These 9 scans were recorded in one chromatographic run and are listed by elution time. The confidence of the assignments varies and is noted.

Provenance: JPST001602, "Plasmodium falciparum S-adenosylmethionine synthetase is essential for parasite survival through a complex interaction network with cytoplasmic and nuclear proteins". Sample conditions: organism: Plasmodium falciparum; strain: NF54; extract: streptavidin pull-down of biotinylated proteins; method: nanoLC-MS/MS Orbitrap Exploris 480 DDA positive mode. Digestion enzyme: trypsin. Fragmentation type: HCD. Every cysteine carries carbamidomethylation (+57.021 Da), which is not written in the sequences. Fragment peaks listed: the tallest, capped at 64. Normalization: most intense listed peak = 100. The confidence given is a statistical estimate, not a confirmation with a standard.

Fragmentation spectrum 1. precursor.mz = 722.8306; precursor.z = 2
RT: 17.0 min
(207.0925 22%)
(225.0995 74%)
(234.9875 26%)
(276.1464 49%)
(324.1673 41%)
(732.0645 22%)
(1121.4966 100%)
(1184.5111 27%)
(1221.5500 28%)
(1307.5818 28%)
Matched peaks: y9 at 1121.4966, y11 +SV at 1307.5818, b2 +HS at 225.0995, b3 +V at 324.1673
ID: HSVPVDNECPYK, probability 80%; alternatively another sequence or form, probability 20%
Measured neutral mass: 1443.647 Da

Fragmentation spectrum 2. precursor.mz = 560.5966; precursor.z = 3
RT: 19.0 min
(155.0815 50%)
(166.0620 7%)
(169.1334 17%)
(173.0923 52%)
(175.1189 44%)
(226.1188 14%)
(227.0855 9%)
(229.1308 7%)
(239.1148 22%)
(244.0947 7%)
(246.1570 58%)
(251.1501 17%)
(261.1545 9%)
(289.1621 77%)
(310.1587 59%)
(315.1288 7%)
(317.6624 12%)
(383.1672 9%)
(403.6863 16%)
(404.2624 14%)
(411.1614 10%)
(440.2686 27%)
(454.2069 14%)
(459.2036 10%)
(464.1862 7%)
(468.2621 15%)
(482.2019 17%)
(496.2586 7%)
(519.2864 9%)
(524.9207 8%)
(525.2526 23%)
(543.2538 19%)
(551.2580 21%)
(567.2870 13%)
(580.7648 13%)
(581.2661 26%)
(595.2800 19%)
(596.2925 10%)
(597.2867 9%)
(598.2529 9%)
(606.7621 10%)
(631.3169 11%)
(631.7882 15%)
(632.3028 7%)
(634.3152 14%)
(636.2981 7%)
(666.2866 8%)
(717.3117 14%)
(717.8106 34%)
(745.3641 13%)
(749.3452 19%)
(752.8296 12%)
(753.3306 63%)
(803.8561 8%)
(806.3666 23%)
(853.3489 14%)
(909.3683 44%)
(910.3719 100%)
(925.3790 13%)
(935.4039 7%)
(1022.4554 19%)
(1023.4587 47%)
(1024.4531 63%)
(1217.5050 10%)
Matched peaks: y1 +R at 175.1189, y3 +TK at 404.2624, y4 +D at 519.2864, y5 +D at 634.3152, y5^2+ at 317.6624, y6 +D at 749.3452, y7 +G at 806.3666, y7^2+ at 403.6863, y8 +E at 935.4039, y10^2+ +YN at 606.7621, b2 +K(bio)I at 468.2621, b3 +Y at 631.3169, b4 +N at 745.3641, b11^2+ at 753.3306, y8-18^2+ at 459.2036, y10-17^2+ at 598.2529, b2-17^2+ at 226.1188, a2 at 440.2686
ID: K(bio)IYNEGDDDTKR, probability 90%
Molecular formula: C70H110N20O26S
Intensity explained: 24%
Bonds covered: 9 of 11
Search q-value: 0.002
Measured neutral mass: 1678.768 Da

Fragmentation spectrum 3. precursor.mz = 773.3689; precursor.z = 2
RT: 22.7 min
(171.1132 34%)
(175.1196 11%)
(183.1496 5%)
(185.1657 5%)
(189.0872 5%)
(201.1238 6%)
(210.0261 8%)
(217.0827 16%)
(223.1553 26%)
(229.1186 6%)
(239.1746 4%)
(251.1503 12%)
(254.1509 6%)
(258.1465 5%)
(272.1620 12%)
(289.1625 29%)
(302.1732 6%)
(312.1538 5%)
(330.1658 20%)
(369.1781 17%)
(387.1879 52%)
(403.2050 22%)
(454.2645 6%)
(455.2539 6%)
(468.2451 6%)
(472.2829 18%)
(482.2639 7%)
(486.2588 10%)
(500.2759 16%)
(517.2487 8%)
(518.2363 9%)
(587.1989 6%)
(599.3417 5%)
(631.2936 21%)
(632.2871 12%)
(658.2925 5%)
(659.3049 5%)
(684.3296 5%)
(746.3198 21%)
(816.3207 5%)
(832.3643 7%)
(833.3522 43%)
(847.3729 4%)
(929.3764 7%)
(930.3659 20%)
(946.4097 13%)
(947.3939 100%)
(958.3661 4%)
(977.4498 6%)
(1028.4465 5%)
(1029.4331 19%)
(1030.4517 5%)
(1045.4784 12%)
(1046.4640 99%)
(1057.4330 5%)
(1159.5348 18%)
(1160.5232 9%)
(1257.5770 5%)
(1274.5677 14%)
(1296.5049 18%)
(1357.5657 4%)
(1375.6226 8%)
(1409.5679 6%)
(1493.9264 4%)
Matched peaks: y1 +R at 175.1196, y2 +N at 289.1625, y3 +N at 403.2050, y4 +N at 517.2487, y5 +N at 631.2936, y6 +N(deam) at 746.3198, y7 +S at 833.3522, y8 +N at 947.3939, y9 +V at 1046.4640, y11 +DI at 1274.5677, y12 +T at 1375.6226, b2 +GI at 171.1132, b3 +T at 272.1620, b4 +D at 387.1879, b5 +I at 500.2759, b6 +V at 599.3417, b12 at 1257.5770, y7-17 at 816.3207, y8-18 at 929.3764, y8-17 at 930.3659, y9-18 at 1028.4465, y9-17 at 1029.4331, b3-18 at 254.1509, b4-18 at 369.1781, b5-18 at 482.2639, internal TD-28 at 189.0872, internal DI-28 at 201.1238, internal TD at 217.0827, internal DI at 229.1186, internal ITD-18 at 312.1538, internal ITD at 330.1658
ID: GITDIVNSN(deam)NNNNR, probability 60%; alternatively GITDIVNSNNN(deam)NNR, probability 20%; alternatively GITDIVNSNN(deam)NNNR, probability 20%
Same sequence; the site is what is uncertain.
Measured neutral mass: 1544.723 Da

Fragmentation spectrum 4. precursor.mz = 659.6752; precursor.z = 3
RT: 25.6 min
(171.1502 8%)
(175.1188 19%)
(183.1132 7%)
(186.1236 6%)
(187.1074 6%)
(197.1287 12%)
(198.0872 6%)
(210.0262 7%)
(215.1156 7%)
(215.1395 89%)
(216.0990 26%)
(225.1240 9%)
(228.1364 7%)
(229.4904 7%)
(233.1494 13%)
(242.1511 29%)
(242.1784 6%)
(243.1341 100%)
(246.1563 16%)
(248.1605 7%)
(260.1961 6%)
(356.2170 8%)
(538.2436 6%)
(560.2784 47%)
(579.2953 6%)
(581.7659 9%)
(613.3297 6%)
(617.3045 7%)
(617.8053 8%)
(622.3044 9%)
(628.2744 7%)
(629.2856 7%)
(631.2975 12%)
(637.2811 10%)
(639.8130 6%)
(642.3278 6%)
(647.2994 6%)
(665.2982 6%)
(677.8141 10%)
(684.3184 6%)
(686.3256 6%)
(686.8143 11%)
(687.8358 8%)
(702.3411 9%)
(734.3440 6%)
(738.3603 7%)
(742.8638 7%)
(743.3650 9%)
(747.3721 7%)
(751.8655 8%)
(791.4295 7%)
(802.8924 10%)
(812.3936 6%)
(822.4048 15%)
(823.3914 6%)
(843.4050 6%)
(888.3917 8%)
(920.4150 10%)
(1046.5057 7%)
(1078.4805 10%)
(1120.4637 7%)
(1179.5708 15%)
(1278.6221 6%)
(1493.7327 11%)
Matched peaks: y2 +LT at 233.1494, y6 at 613.3297, y11 at 1179.5708, y14 +SQV at 1493.7327, y14^2+ at 747.3721, b2 +LE at 243.1341, b3 +I at 356.2170, b15^2+ at 823.3914, y14-18^2+ at 738.3603, y15-17^2+ at 802.8924, b2-18 at 225.1240, b13-18^2+ at 702.3411, a2 at 215.1395
ID: LEIQSQVDSQHVGHSVLT, probability 90%
Molecular formula: C84H137N25O30
Intensity explained: 37%
Bonds covered: 7 of 17
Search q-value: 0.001
Measured neutral mass: 1976.004 Da

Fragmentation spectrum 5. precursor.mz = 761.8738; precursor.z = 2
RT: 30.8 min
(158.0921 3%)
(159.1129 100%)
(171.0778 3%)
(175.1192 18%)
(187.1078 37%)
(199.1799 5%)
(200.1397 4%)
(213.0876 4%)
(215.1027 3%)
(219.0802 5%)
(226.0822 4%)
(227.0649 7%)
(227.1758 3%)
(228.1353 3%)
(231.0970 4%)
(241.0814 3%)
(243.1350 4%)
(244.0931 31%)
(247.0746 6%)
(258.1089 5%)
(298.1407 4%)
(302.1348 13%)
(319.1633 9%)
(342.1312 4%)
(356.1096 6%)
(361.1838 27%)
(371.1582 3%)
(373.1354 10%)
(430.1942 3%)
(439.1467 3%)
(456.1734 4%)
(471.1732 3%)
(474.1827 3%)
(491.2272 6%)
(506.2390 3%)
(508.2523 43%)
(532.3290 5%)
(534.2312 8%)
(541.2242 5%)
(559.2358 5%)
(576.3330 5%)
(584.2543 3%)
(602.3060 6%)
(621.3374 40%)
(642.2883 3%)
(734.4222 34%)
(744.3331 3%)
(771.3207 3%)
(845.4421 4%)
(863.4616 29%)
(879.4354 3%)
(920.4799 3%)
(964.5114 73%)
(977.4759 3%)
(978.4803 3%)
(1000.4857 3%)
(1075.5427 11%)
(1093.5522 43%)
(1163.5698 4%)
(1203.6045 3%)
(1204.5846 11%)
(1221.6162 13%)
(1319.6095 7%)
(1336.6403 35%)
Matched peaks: y1 +R at 175.1192, y3 +GE at 361.1838, y4 +F at 508.2523, y5 +I at 621.3374, y6 +I at 734.4222, y7 +E at 863.4616, y8 +T at 964.5114, y9 +E at 1093.5522, y10 +Q at 1221.6162, y11 +D at 1336.6403, b2 +SV at 187.1078, b3 +D at 302.1348, b4 +Q at 430.1942, b5 +E at 559.2358, y1-17 at 158.0921, y4-17 at 491.2272, y9-18 at 1075.5427, y10-18 at 1203.6045, y10-17 at 1204.5846, y10-18^2+ at 602.3060, y11-17 at 1319.6095, b5-18 at 541.2242, b7-18 at 771.3207, a2 at 159.1129, internal II-28 at 199.1799, internal ET-18 at 213.0876, internal VD at 215.1027, internal II at 227.1758, internal ET at 231.0970, internal EI at 243.1350, internal DQ at 244.0931, internal QE at 258.1089, internal DQE at 373.1354, internal DQET at 474.1827
ID: SVDQETEIIFGER, probability 99%
Molecular formula: C65H103N17O25
Intensity explained: 84%
Bonds covered: 10 of 12
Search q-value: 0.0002
Measured neutral mass: 1521.733 Da

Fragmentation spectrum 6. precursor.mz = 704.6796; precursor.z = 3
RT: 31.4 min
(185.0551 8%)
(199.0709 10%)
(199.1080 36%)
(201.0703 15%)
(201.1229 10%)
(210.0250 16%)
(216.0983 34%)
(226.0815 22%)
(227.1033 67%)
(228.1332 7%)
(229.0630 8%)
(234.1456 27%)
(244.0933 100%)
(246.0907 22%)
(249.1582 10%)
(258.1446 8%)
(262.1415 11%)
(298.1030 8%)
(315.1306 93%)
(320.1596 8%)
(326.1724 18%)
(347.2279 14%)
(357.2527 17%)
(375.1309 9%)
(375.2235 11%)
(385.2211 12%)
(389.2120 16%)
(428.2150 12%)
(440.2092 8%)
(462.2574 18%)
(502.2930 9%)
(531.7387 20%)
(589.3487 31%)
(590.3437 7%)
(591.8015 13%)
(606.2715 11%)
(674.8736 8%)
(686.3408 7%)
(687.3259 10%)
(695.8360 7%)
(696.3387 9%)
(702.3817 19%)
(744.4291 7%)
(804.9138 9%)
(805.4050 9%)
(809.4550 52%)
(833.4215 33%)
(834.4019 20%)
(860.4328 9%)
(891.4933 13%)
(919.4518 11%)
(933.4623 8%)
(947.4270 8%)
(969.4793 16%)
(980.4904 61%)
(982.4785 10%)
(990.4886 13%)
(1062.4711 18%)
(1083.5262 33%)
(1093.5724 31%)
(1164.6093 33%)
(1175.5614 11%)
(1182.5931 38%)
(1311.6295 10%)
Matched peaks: y3 +NQK at 389.2120, y4 +I at 502.2930, y6 +EI at 744.4291, y7 +F at 891.4933, y11^2+ at 674.8736, y13^2+ +ME at 804.9138, y15^2+ +EQ at 933.4623, y16^2+ +N at 990.4886, b2 +MN at 246.0907, b3 +E at 375.1309, y2-17 at 258.1446, y14-17^2+ at 860.4328, b2-17 at 229.0630
ID: MNEQMETLDKFEIINQK picked at isotope +1, probability 90%
Molecular formula: C90H147N23O31S2
Intensity explained: 11%
Bonds covered: 9 of 16
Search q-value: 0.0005
Measured neutral mass: 2111.017 Da (M+1 peak)

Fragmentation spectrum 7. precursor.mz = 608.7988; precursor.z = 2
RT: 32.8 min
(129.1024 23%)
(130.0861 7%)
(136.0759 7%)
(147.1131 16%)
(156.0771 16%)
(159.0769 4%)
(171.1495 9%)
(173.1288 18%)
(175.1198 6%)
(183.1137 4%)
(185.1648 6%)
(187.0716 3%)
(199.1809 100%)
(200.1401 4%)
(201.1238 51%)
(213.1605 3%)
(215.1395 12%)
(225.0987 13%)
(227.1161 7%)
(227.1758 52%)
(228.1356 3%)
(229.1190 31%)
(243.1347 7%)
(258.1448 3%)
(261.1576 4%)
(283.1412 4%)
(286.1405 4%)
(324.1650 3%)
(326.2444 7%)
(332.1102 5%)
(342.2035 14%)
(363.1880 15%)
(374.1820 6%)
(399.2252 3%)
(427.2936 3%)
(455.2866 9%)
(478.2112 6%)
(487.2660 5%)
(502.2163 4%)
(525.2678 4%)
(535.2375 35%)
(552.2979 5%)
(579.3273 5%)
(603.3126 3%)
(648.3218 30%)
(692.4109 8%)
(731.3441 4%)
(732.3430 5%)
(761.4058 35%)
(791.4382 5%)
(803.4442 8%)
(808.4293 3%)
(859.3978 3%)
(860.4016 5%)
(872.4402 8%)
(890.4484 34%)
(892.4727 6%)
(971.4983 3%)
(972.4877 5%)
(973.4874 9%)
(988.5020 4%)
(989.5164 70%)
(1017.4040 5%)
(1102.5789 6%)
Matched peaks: y1 +H at 156.0771, y2 +A at 227.1161, y3 +F at 374.1820, y4 +I at 487.2660, b2 +DL at 229.1190, a2 at 201.1238
ID: DLTDDAVIFAH, probability 60%; alternatively another sequence or form, probability 40%
Measured neutral mass: 1215.583 Da

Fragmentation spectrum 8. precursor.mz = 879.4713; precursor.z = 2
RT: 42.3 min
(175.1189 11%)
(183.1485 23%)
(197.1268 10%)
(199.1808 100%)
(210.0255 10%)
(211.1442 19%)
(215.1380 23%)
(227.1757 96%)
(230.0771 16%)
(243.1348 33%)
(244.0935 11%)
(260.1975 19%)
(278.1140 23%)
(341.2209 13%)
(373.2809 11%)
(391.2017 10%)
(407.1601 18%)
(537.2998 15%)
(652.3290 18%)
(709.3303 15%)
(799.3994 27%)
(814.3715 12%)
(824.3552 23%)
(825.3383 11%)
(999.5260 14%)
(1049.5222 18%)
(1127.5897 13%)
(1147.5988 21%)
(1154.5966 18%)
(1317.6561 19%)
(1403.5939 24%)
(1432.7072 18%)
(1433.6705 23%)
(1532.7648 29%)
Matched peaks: y2 +LK at 260.1975, y4 +YN at 537.2998, y5 +D at 652.3290, y6 +F at 799.3994, y8 +SI at 999.5260, y11 +GFN at 1317.6561, b2 +LL at 227.1757, a2 at 199.1808, internal YN at 278.1140
ID: LLVNGFNSIFDYNLK picked at isotope +1, probability 98%
Molecular formula: C83H125N19O23
Intensity explained: 43%
Bonds covered: 7 of 14
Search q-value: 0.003
Measured neutral mass: 1756.928 Da (M+1 peak)

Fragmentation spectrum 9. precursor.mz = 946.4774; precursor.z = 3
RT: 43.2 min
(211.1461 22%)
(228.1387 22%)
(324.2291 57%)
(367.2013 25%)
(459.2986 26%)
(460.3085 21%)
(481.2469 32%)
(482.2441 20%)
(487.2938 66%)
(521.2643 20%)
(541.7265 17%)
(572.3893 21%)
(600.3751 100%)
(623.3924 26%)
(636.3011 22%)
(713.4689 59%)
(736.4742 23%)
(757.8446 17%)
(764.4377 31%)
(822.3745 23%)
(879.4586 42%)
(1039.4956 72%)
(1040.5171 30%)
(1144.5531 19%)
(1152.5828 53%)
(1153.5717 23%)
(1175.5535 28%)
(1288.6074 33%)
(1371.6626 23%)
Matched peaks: y3 +YGK at 367.2013, y4 +N at 481.2469, y7 +GII at 764.4377, y8 +N(deam) at 879.4586, y9 +C at 1039.4956, y10 +L at 1152.5828, b12 at 1288.6074, b12-17^2+ at 636.3011
ID: ETKPAFGAEEDIIGNLLCN(deam)GIINYGK, probability 90%
Molecular formula: C125H197N31O42S
Intensity explained: 32%
Bonds covered: 7 of 25
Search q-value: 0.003
Measured neutral mass: 2836.410 Da